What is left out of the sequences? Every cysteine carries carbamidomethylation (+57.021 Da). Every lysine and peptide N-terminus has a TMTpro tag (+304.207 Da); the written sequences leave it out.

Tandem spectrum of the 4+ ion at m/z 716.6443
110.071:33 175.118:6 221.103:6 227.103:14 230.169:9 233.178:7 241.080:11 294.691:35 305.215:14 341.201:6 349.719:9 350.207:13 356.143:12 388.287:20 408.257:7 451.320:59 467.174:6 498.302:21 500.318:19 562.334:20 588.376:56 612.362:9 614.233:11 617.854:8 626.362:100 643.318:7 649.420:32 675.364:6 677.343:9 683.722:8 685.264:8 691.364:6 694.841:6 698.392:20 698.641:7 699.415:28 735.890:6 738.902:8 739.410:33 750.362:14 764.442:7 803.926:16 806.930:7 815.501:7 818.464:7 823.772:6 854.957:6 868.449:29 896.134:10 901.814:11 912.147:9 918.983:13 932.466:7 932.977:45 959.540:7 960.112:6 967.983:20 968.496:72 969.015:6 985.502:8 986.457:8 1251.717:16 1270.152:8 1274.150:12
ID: KEEQQPEEEEALVQHK
Reliability: 0.99
Chemical formula: C106[13C]21H206N26[15N]6O41; Error: -2.2 ppm; Cleavages seen: 11 of 15; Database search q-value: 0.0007; Protein match: WD repeat-containing protein 91 (WDR91, A4D1P6); Position in protein: 211-226; Precursor neutral mass: 2862.548 Da
Marked peaks:
  451.320 y1
  588.376 y2
  294.691 y2^2+
  815.501 y4
  408.257 y4^2+
  500.318 y6^2+
  806.930 y11^2+
  498.302 b3^2+
  562.334 b4^2+
  1251.717 b5
  626.362 b5^2+
  739.410 b7^2+
  803.926 b8^2+
  868.449 b9^2+
  932.977 b10^2+
  968.496 b11^2+
  699.415 y3-NH3
  350.207 y3-NH3^2+
  617.854 b5-NH3^2+
  227.103 PE internal
  356.143 PEE internal
  614.233 PEEEE internal
  685.264 PEEEEA internal
  110.071 immonium H
  305.215 intact tag

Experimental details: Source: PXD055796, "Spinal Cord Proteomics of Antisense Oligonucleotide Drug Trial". The sample was taken from Homo sapiens. Experimental condition: run type: fraction series; material: spinal cord tissue; extract: high-pH reversed-phase peptide fraction; fraction: 54. Proteolytic enzyme: trypsin. Spectra were recorded on Orbitrap Astral using HCD fragmentation.